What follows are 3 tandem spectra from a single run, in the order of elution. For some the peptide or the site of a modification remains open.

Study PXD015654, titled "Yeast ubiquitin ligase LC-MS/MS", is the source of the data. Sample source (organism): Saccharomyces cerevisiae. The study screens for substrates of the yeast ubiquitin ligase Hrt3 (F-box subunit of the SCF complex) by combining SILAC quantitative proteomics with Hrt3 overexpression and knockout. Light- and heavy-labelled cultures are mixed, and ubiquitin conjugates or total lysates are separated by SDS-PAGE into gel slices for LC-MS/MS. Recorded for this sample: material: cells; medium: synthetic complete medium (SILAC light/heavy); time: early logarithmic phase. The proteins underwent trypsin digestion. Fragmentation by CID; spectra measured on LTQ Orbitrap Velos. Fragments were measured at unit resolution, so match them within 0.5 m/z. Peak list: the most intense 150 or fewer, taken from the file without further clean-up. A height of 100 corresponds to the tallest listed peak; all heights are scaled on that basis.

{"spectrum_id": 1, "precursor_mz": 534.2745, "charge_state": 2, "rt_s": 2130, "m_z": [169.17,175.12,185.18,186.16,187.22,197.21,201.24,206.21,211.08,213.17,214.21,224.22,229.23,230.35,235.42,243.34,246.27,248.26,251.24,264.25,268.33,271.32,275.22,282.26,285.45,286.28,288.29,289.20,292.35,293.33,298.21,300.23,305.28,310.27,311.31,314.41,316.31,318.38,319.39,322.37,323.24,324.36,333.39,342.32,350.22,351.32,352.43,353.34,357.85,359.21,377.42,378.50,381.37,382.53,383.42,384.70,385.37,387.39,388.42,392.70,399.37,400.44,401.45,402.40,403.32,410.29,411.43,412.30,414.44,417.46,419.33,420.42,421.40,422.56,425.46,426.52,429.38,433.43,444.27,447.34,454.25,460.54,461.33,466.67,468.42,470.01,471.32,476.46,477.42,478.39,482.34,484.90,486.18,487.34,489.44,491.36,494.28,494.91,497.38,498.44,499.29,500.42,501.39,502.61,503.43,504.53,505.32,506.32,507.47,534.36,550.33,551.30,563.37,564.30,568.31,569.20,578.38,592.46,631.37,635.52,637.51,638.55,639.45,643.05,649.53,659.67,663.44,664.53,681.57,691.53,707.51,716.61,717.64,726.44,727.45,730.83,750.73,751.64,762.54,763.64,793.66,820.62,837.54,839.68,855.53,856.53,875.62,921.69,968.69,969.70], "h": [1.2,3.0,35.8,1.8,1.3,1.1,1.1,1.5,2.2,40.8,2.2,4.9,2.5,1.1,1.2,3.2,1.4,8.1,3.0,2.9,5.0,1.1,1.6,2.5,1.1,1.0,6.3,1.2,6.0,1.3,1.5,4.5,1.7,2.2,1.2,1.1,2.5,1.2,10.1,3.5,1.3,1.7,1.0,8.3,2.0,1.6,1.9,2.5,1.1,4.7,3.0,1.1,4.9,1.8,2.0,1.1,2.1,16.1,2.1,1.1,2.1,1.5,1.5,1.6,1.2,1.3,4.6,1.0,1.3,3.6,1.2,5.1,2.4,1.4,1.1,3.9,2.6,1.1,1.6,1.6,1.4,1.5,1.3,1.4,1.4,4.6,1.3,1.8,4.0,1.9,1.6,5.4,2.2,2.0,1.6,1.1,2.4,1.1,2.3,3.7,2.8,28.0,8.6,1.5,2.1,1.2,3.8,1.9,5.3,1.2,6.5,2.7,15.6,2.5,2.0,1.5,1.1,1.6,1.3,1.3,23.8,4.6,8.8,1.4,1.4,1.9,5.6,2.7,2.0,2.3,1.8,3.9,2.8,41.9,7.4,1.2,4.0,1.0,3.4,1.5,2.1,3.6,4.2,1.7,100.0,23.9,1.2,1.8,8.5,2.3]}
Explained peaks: 185.18 = a_2, 213.17 = b_2, 248.26 = y_2, 342.32 = b_3, 377.42 = y_3, 378.50 = y_3 isotope, 505.32 = b_4, 563.37 = y_4, 564.30 = y_4 isotope, 663.44 = a_5, 691.53 = b_5, 726.44 = y_5, 727.45 = y_5 isotope, 820.62 = b_6, 837.54 = y_6-H2O, 855.53 = y_6, 856.53 = y_6 isotope, 968.69 = y_7, 969.70 = y_7 isotope
What it could be:
#1 VLEYWETK	almost certain
Formula: C51H74N10O15
Cleavages seen: 6 of 7
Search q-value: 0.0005
Protein: ADP-ribosylation factor GTPase-activating protein effector protein 1 (AGE1, Q04412)

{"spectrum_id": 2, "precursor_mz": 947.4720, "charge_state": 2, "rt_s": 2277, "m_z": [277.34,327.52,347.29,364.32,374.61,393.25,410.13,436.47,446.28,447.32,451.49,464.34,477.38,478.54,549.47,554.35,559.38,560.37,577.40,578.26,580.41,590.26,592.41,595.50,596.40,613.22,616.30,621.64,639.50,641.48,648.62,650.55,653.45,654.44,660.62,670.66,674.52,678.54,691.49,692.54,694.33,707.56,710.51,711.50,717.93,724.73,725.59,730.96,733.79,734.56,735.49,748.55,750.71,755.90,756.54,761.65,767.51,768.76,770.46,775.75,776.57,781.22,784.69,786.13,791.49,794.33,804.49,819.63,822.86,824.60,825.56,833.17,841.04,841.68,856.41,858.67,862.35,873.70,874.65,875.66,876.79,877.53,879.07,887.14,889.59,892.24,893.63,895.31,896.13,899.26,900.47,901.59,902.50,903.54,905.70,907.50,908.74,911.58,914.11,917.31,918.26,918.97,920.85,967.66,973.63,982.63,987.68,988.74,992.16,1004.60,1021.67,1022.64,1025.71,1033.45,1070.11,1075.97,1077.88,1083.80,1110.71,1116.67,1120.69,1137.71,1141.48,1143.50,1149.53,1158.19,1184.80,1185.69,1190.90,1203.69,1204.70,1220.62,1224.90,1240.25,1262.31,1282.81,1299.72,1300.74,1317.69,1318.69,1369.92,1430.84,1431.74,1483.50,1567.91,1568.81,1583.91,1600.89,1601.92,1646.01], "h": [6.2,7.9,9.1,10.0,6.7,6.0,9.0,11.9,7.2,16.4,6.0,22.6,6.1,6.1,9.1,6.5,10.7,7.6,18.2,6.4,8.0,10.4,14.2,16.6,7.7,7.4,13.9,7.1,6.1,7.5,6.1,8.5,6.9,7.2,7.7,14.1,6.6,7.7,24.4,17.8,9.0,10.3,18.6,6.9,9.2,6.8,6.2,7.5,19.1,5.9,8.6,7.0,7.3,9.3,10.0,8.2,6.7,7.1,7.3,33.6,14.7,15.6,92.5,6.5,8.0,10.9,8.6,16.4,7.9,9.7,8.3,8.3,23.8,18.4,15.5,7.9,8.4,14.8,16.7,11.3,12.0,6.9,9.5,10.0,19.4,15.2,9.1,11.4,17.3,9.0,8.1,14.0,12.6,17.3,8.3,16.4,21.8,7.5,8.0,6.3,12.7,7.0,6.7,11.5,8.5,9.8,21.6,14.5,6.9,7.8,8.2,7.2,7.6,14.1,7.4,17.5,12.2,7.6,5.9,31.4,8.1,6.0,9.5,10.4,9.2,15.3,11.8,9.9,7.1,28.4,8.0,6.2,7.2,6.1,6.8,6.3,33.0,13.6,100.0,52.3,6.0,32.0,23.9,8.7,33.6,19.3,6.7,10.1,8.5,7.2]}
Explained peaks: 277.34 = y_2-NH3, 393.25 = y_3, 436.47 = a_4, 446.28 = b_4-H2O, 447.32 = b_4-NH3, 464.34 = b_4, 477.38 = y_4-NH3, 549.47 = a_5, 577.40 = b_5, 578.26 = b_5 isotope, 595.50 = y_5, 596.40 = y_5 isotope, 650.55 = b_11^2+ or y_11-H2O^2+, 674.52 = b_6-NH3, 691.49 = b_6, 710.51 = y_6, 711.50 = y_6 isotope, 775.75 = y_13-H2O^2+, 784.69 = y_13^2+, 841.04 = y_14^2+, 873.70 = y_7, 889.59 = b_8-H2O, 907.50 = b_8, 987.68 = y_8, 988.74 = y_8 isotope, 1004.60 = b_9-NH3, 1021.67 = b_9, 1116.67 = y_9, 1184.80 = b_10, 1203.69 = y_10, 1204.70 = y_10 isotope, 1299.72 = b_11, 1317.69 = y_11, 1318.69 = y_11 isotope, 1430.84 = y_12, 1431.74 = y_12 isotope, 1567.91 = y_13, 1568.81 = y_13 isotope, 1583.91 = b_14-NH3, 1600.89 = b_14, 1601.92 = b_14 isotope
What it could be:
#1 NVIHLNSENYDTTVFK	almost certain
Formula: C84H128N22O28
Cleavages seen: 12 of 15
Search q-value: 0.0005
Protein: GTPase-activating protein BEM2/IPL2 (BEM2, P39960)

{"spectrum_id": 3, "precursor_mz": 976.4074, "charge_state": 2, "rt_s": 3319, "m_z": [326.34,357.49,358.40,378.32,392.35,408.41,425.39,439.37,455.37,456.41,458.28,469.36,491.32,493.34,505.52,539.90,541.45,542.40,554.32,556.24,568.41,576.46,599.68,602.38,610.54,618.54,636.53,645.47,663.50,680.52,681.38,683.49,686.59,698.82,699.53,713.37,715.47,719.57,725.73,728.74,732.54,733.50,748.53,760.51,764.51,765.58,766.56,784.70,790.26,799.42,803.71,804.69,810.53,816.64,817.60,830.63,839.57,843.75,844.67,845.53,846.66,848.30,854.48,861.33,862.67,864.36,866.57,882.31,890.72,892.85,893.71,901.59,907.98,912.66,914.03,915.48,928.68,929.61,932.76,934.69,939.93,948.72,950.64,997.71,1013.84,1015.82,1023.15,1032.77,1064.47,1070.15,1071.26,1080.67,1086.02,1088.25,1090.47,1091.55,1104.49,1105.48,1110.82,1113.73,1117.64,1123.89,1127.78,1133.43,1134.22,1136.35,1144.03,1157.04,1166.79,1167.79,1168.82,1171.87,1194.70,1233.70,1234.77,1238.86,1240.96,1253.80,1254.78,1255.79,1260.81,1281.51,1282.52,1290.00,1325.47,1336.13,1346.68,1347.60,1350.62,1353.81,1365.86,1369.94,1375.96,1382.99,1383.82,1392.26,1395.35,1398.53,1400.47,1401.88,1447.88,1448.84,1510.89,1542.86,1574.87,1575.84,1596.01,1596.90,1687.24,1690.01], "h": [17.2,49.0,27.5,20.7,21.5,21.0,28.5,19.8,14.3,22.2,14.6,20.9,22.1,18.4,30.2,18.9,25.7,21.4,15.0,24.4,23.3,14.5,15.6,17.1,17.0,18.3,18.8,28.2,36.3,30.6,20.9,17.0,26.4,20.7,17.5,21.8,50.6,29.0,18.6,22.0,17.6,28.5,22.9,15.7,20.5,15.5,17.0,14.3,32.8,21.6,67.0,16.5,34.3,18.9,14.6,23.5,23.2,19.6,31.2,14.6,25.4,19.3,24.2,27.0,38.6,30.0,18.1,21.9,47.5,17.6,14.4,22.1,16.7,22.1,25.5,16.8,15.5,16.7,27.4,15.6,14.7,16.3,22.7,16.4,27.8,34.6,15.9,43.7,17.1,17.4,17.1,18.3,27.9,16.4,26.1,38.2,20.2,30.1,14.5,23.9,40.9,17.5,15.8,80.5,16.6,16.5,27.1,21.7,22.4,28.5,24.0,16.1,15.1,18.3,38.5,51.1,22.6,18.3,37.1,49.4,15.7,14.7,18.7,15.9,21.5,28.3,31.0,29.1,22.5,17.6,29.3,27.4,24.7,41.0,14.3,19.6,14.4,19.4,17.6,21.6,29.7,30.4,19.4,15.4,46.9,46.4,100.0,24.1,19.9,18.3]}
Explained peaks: 378.32 = y_3, 392.35 = b_3, 491.32 = y_4, 505.52 = b_4, 602.38 = b_5, 713.37 = b_6-H2O, 719.57 = y_6, 848.30 = y_7, 862.67 = b_7, 1090.47 = y_9, 1104.49 = b_9, 1233.70 = b_10, 1346.68 = b_11, 1347.60 = b_11 isotope, 1350.62 = y_11, 1447.88 = y_12, 1448.84 = y_12 isotope, 1574.87 = b_13, 1575.84 = b_13 isotope
What it could be:
#1 M(+15.99)EDLPEMIEELDIDDE	more likely than not
#2 MEDLPEM(+15.99)IEELDIDDE	less likely
Localization is not certain.
Protein: Glycerol-3-phosphate dehydrogenase [NAD(+)] 2, mitochondrial (GPD2, P41911)